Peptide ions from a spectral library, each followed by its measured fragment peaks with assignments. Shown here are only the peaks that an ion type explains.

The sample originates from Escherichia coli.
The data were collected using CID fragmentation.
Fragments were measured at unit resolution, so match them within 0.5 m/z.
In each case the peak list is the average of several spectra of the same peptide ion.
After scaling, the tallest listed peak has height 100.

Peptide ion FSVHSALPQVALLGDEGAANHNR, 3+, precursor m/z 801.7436
426.10	26	y3
434.80	22	y8²⁺
471.30	15	b4
534.00	12	b10²⁺
540.20	30	y4
541.30	11	y4 M+1
558.10	16	b5
560.40	13	b11-H2O²⁺
569.40	27	b11²⁺
577.50	12	y11²⁺
611.30	41	y5
612.40	15	y5 M+1
617.10	10	b12-H2O²⁺
625.80	14	b12²⁺
629.20	11	b6
682.40	16	y6
691.00	100	y20³⁺
724.40	17	b7-H2O
725.40	10	b7-H2O M+1
739.50	25	y7
740.50	15	y7 M+1
742.30	27	b7
743.40	10	b7 M+1
831.50	85	y16²⁺
868.50	21	y8
888.10	37	y17²⁺
923.70	78	y18²⁺
966.80	65	y19²⁺
983.50	22	y9
1035.60	33	y20²⁺
1040.50	73	y10
1041.50	35	y10 M+1
1058.10	14	b21²⁺
1153.60	19	y11
1154.40	10	y11 M+1
Assignment confidence: confident

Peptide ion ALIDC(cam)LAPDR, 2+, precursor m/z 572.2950
175.30	3	y1
185.00	2	b2
366.30	2	y6²⁺
387.20	100	y3
388.20	11	y3 M+1
413.10	2	b4
458.20	49	y4
459.20	7	y4 M+1
480.30	22	y8²⁺
554.30	2	y5-NH3
555.10	3	b5-H2O
686.10	20	b6
687.20	5	b6 M+1
731.30	11	y6
739.20	5	b7-H2O
757.10	52	b7
758.20	14	b7 M+1
846.30	33	y7
847.40	8	y7 M+1
959.40	14	y8
960.40	5	y8 M+1
Assignment confidence: confident

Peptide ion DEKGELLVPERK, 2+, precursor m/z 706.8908
303.30	22	y2
414.20	7	y3-H2O
529.40	100	y4
530.30	32	y4 M+1
559.20	11	b5
585.20	34	y10²⁺
628.30	29	y5
629.40	13	y5 M+1
649.50	54	y11²⁺
672.50	13	b6
698.10	58	precursor-H2O²⁺
741.50	23	y6
785.30	17	b7
786.40	6	b7 M+1
854.60	27	y7
884.40	45	b8
885.60	18	b8 M+1
983.60	6	y8
1040.70	36	y9
1041.70	12	y9 M+1
1110.50	11	b10
Assignment confidence: confident